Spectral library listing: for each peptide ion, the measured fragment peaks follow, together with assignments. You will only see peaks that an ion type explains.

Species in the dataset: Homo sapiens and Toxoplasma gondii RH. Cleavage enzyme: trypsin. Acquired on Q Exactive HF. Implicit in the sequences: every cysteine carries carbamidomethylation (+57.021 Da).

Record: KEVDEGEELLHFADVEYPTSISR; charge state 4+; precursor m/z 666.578
110.072[1.3] [imm(H)]; 120.081[4.1] [imm(F)]; 136.076[8.8] [imm(Y)]
175.119[1.9] [y1]; 201.124[1.6] [int SI]; 240.134[1.9] [b2-18]
245.126[1.1] [y2-17]; 330.688[13.0] [y6^2+]; 358.211[1.7] [y3-17]
375.236[1.7] [y3]; 462.269[14.4] [y4]; 471.200[3.8] [int HFAD]
545.306[3.6] [y5-18]; 563.317[28.0] [y5]; 601.286[2.4] [b5]
640.314[16.8] [b11^2+]; 642.360[18.7] [y6-18]; 660.369[69.6] [y6]
713.848[10.0] [b12^2+]; 749.367[13.4] [b13^2+]; 806.880[100.0] [b14^2+]
823.430[17.8] [y7]; 856.415[20.7] [b15^2+]; 920.934[38.9] [b16^2+]
1142.563[44.4] [b10]
Match confidence: 99%

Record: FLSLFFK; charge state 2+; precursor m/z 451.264
120.081[63.2] [imm(F)]; 129.103[7.1] [y1-18]; 147.113[8.4] [y1]
233.165[37.4] [a2]; 294.182[37.3] [y2]; 348.193[25.6] [b3]
441.250[27.1] [y3]; 641.366[100.0] [y5]; 754.451[34.4] [y6]
Match confidence: 99%